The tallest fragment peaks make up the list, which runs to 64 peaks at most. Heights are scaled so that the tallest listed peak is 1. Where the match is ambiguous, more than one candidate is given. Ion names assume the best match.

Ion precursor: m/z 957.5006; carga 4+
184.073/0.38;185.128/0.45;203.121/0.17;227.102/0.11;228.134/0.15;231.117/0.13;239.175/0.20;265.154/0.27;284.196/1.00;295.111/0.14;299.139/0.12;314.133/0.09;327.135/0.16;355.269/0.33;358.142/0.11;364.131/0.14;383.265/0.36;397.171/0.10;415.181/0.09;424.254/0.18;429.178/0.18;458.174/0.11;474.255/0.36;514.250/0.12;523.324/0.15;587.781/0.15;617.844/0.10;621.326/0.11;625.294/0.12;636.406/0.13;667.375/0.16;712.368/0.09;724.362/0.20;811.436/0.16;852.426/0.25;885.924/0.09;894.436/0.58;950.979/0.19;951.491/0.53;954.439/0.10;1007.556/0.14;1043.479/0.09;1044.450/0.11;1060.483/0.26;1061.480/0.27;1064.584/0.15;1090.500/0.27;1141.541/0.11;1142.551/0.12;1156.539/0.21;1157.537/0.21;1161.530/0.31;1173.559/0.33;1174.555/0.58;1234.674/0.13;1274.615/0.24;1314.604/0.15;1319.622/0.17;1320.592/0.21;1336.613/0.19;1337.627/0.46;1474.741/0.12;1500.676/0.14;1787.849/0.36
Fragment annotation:
474.255  y4
621.326  y5
1090.500  y9
1161.530  y10
1274.615  y11
1474.741  y13
1787.849  y16
894.436  y16++
950.979  y17++
1141.541  y20++
185.128  b2
284.196  b3
383.265  b4
811.436  b8
1007.556  b10
1234.674  b12
885.924  y16-NH3++
355.269  a4
314.133  int(PSE)
358.142  int(PEM)
415.181  int(PSET)
424.254  int(PVVQ)
429.178  int(PEMA)
514.250  int(PSETV)
523.324  int(PVVQV)
636.406  int(PVVQVL)
Candidates:
  LAVVPEMAPVVQVLVYSMLPSETVIAHSMNFPTEK, probability 90%
Matched intensity: 46%
Backbone bonds with an ion: 15 of 34
Taxon: Salmo salar
Stretches of unproven order: L1-A2, P5-A8, P9-V10, V11-Q12, V13-V15, Y16-M18, P20-E22, T23-V24, H27-N30, P32-K35

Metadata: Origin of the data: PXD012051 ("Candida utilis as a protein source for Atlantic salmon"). Source species: Salmo salar. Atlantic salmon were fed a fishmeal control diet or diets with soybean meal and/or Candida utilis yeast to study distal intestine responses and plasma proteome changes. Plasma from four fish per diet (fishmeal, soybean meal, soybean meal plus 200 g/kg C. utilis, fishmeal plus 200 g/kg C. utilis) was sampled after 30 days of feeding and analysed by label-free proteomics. Conditions of this sample: material: blood plasma. Digestion: trypsin. The data come from Q Exactive.